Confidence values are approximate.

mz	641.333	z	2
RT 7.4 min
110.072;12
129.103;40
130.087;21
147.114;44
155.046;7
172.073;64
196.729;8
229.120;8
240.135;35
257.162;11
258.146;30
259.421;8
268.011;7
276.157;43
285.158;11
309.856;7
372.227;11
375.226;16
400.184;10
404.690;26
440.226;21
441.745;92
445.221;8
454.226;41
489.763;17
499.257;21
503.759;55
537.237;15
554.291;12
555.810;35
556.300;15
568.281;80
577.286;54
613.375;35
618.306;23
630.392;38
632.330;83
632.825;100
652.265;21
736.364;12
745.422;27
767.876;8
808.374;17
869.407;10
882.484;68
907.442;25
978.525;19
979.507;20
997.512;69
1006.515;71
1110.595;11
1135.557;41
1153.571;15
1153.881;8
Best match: GNIDHDRVVEK (confidence 99%)
Modified residues: none
Matched intensity: 82%
Bonds covered: 9 of 10
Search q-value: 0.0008
Identified fragments:
- 110.072: H immonium
- 129.103: y1-H2O
- 130.087: y1-NH3
- 147.114: y1
- 155.046: b2-NH3
- 172.073: b2
- 229.120: internal ID
- 257.162: a3
- 258.146: y2-H2O
- 276.157: y2
- 285.158: b3
- 375.226: y3
- 400.184: b4
- 404.690: b7(2+)
- 441.745: y7(2+)
- 445.221: b8-H2O(2+)
- 454.226: b8(2+)
- 499.257: y8(2+)
- 503.759: b9(2+)
- 537.237: b5
- 555.810: y9(2+)
- 568.281: b10(2+)
- 613.375: y5-NH3
- 630.392: y5
- 632.330: parent-H2O(2+)
- 632.825: parent-NH3(2+)
- 652.265: b6
- 745.422: y6
- 808.374: b7
- 882.484: y7
- 907.442: b8
- 979.507: y8-H2O
- 997.512: y8
- 1006.515: b9
- 1110.595: y9
- 1135.557: b10

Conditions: Source organism: Desulfofundulus sp. TPOSR. The sample: strain: TPOSR (DSM 110707); genome: GCF_011393055.1; material: cells; treatment: methanol (20 mM) as electron donor; time: mid-exponential phase. Enzymatic digestion was performed using trypsin. Acquisition details: instrument Orbitrap Exploris 480, fragmentation HCD.